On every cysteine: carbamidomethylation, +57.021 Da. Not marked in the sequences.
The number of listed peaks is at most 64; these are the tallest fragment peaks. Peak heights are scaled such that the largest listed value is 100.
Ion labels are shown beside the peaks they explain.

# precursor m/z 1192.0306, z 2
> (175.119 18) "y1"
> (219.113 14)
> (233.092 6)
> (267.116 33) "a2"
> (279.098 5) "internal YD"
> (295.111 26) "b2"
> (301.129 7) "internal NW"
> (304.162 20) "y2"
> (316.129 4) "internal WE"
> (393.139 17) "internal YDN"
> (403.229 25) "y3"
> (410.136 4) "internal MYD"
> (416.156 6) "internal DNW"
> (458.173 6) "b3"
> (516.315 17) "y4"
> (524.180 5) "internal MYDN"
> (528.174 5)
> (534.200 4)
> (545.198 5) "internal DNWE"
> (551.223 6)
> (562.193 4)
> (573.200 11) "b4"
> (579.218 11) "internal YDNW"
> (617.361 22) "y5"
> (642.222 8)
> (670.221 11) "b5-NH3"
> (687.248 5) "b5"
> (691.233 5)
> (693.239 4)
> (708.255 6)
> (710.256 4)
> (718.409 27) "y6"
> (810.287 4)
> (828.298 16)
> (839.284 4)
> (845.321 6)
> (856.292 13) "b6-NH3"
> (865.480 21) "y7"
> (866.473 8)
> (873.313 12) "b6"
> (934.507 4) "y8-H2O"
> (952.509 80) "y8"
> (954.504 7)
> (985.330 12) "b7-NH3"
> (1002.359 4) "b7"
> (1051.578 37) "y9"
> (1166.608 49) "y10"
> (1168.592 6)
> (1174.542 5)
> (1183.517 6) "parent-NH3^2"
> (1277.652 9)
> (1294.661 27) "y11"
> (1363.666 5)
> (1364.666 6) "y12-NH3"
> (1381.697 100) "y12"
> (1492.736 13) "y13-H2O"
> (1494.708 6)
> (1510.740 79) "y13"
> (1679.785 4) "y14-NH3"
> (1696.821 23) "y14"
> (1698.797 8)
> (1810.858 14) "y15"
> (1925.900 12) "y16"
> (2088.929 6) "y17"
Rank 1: YMYDNWESQDVSFTTLVER
Match probability: 99%
Next best: none in contention
PTMs: none
Backbone bonds with an ion: 17 of 18
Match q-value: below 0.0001
Protein: Glutamine--fructose-6-phosphate aminotransferase [isomerizing] 1 (Gfpt1, P47856)
Residues: 158-176

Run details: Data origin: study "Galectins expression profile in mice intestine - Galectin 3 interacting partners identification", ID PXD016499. Source species: Mus musculus. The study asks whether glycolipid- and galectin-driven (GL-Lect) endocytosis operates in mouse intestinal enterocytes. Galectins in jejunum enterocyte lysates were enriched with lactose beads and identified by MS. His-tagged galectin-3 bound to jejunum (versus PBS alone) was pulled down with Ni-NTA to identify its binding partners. Sample details: strain: C57BL/6; material: jejunum enterocytes. Proteins were digested with trypsin. How were the ions fragmented? By HCD.